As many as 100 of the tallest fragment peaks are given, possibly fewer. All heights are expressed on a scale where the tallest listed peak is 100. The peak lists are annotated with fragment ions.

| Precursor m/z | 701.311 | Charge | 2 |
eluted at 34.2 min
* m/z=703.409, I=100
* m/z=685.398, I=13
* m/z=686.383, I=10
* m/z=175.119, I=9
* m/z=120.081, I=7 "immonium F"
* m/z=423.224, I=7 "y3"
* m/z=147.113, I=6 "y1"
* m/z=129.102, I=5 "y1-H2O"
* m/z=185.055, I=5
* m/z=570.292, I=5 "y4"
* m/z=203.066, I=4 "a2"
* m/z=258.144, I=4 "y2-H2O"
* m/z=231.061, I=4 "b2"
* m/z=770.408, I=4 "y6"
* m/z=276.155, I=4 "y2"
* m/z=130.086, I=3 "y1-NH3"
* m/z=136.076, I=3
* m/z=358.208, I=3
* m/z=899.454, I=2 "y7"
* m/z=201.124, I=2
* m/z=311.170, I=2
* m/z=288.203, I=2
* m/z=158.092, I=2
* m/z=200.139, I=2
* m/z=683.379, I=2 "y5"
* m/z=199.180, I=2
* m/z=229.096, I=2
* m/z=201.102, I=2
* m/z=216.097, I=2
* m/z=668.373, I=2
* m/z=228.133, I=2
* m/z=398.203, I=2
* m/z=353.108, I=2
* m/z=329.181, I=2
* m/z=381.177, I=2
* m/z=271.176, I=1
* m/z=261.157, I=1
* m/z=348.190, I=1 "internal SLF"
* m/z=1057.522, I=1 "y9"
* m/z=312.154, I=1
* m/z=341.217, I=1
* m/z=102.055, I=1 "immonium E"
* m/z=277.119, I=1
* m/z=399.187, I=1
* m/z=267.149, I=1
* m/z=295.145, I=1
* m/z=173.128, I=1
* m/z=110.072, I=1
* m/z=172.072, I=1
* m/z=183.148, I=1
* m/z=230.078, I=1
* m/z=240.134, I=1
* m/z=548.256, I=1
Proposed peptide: DDNGTESLFFEK
ID confidence: 99%
Other contenders: -
PTMs: none | Calculated monoisotopic mass: 1400.6096 Da | Species: Saccharomyces cerevisiae | Order taken from the database: G4-T5

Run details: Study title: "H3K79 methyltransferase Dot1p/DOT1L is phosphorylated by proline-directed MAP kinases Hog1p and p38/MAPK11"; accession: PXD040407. Biological source: Saccharomyces cerevisiae. The enzyme used for digestion was trypsin. The data come from Q Exactive HF.